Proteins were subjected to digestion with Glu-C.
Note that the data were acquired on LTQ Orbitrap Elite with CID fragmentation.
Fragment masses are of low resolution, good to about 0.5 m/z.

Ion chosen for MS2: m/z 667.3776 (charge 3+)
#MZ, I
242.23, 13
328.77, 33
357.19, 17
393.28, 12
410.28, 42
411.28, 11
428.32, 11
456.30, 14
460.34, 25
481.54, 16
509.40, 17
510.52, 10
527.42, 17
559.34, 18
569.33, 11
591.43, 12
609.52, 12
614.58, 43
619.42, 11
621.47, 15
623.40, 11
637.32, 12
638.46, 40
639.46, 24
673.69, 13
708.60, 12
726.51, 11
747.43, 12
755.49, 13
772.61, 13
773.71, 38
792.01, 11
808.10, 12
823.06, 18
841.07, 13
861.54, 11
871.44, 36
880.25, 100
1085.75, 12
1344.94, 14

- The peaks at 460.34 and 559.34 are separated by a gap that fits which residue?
  The interval measures 99.00 and matches valine (V), residue mass 99.07.

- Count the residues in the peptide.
  19 amino acid residues.

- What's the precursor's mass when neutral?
  1999.111 Da, from (m/z − 1.00728) × 3.

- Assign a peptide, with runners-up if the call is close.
  LQDVYKIGGIGTVPVGRVE [near certain]

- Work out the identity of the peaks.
  b2: 242.23
y6^2: 328.77
b3: 357.19
a4: 428.32
b4: 456.30
y4: 460.34
y5: 559.34
b12-H2O^2: 614.58
b5: 619.42
b12^2: 623.40
y6-H2O: 638.46
b6: 747.43
y7: 755.49
y17^2: 880.25
b13: 1344.94

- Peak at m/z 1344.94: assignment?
  The signal at m/z 1344.94 corresponds to b13, namely the first 13 residues (LQDVYKIGGIGTV), charge 1+.

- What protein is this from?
  Elongation factor 1-alpha-A (tef101, P0CT53), residues 248 to 266; the same sequence is also encoded elsewhere (other genes: 1).

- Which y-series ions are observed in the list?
  y4, y5, y6, y7 and y17.